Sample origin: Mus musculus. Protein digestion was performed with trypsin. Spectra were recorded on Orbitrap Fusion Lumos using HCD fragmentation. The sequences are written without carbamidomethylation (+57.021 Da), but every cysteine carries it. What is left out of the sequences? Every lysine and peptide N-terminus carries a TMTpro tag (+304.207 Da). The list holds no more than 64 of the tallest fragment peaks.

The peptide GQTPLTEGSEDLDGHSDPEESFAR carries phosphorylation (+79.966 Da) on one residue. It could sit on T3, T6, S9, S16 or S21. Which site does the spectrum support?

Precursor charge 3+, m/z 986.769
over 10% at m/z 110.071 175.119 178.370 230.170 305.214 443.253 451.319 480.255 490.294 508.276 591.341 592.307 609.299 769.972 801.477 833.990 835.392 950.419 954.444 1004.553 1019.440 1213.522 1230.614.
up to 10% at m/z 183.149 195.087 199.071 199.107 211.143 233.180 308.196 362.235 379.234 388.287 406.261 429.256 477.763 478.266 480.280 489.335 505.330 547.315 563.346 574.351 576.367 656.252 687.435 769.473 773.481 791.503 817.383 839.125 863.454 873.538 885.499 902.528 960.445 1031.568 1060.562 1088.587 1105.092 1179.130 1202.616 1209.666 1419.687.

S16 is the modified position, so the peptide reads GQTPLTEGSEDLDGHS(ph)DPEESFAR. Judged by y5 at 609.299, y7 at 835.392 and y8 at 950.419, the fit is to S16 and not to S21. Looking at y11^2 at 656.252 and b11 at 1419.687, the match is with S16, not with S9. The ion evidence from b6 at 902.528, b7 at 1031.568 and b11 at 1419.687 matches a modified S16 and not a modification on T6.

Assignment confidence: 99%
Explained peaks: 110.071 (imm H) | 175.119 (y1) | 183.149 (int. PL-28) | 195.087 (int. GH) | 199.107 (int. TP) | 211.143 (int. PL) | 305.214 (intact tag) | 362.235 (b1) | 480.255 (y4) | 490.294 (b2) | 563.346 (a3) | 591.341 (b3) | 609.299 (y5) | 656.252 (y11^2) | 773.481 (a5) | 801.477 (b5) | 817.383 (y7-18) | 835.392 (y7) | 885.499 (b6-17) | 902.528 (b6) | 950.419 (y8) | 1019.440 (y9-98) | 1031.568 (b7) | 1088.587 (b8) | 1213.522 (y11-98) | 1419.687 (b11)